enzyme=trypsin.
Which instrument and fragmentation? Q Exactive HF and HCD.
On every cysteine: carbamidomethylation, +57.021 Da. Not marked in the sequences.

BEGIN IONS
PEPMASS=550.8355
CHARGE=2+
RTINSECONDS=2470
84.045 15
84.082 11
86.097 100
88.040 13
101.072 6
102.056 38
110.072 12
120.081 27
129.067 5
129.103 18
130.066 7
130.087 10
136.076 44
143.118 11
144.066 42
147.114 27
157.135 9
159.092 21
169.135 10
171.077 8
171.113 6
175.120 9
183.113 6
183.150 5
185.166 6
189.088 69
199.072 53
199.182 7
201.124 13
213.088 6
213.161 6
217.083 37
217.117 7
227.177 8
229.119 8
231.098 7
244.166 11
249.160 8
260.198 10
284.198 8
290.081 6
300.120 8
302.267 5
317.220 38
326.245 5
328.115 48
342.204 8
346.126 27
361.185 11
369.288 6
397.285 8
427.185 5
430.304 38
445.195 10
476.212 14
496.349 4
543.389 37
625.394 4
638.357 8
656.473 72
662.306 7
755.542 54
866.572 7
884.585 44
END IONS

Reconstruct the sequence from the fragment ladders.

A precursor at m/z 550.8355 with charge 2+ means a neutral mass of 1099.656 Da.

The y series goes from the C-terminus, and its starting value is water plus a proton (19.018):
y1 147.114: +128.096 = K
y2 260.198: +113.084 = L/I
y3 317.220: +57.022 = G
y4 430.304: +113.084 = L/I
y5 543.389: +113.085 = L/I
y6 656.473: +113.084 = L/I
y7 755.542: +99.069 = V
y8 884.585: +129.043 = E
Mass difference, last y ion to MH+: 216.08 = a gap (could be D + T, or E + S, in either order)

b series from the N-terminal end, starting value H+ (1.007):
b2 217.083: +216.076 = a gap (could be D + T, or E + S, in either order)
b3 346.126: +129.043 = E
b4 445.195: +99.069 = V

These singly charged ions give only part of the sequence: (216.076 Da)EVLLLGLK. Any L could be I.

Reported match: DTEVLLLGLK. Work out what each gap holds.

216.076 Da is DT, whose residues add up to 216.075.
Whole peptide: calculated 1099.649 Da, measured 1099.656.

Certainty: confident, 99%
Explained peaks: 84.05: immonium E-H2O; 84.08: immonium K-NH3; 86.10: immonium L/I; 88.04: a1; 102.06: immonium E; 129.10: y1-H2O; 130.09: y1-NH3; 143.12: int. LG-CO; 147.11: y1; 171.11: int. LG; 185.17: int. VL-CO; 189.09: a2; 199.07: b2-H2O; 199.18: int. LL-CO; 201.12: int. EV-CO; 213.09: int. TE-H2O; 213.16: int. VL; 217.08: b2; 227.18: int. LL; 229.12: int. EV; 231.10: int. TE; 260.20: y2; 284.20: int. LLG; 317.22: y3; 326.25: int. VLL; 328.12: b3-H2O; 342.20: int. EVL; 346.13: b3; 397.29: int. LLLG; 427.19: b4-H2O; 430.30: y4; 445.20: b4; 543.39: y5; 656.47: y6; 755.54: y7; 866.57: y8-H2O; 884.59: y8